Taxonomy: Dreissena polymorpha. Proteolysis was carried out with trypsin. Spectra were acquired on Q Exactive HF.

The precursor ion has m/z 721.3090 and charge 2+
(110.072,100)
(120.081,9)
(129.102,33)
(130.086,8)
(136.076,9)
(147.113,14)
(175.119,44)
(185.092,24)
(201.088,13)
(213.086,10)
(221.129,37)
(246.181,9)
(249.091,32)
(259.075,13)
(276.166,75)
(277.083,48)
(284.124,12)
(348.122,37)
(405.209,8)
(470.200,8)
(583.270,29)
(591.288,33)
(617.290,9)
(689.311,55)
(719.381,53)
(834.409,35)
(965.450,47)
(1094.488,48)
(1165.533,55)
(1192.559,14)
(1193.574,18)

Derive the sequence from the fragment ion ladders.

The 2+ precursor ion, m/z 721.3090, has neutral mass 1440.603 Da.

y ladder, read from the C-terminal end, beginning with water plus a proton (19.018):
y1 175.119: +156.101 = R
y2 276.166: +101.047 = T
y3 405.209: +129.043 = E
y4 591.288: +186.079 = W
y5 719.381: +128.093 = K
y6 834.409: +115.028 = D
y7 965.450: +131.041 = M
y8 1094.488: +129.038 = E
y9 1165.533: +71.045 = A
Between the last y ion and the whole peptide (MH+): 276.08 = a gap (could be E + M(+15.99), in either order)

b ladder (N-terminus first), start = proton (1.007):
b2 277.083: +276.076 = a gap (could be E + M(+15.99), in either order)
b3 348.122: +71.039 = A

These singly charged ions give only part of the sequence: [276.076]AEMDKWETR.

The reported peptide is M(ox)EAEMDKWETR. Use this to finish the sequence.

276.076: M(ox)E, 276.078 by calculation
Its calculated mass is 1440.601 Da, and the precursor gives 1440.603.

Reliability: 0.99
Matched peaks: y1 = 175.119 | int EA = 201.088 | b2-CH4SO = 213.086 | a2 = 249.091 | b2-H2O = 259.075 | y2 = 276.166 | b2 = 277.083 | b3-CH4SO = 284.124 | b3 = 348.122 | y3 = 405.209 | y9²⁺ = 583.270 | y4 = 591.288 | prec-CH4SO²⁺ = 689.311 | y5 = 719.381 | y6 = 834.409 | y7 = 965.450 | y8 = 1094.488 | y9 = 1165.533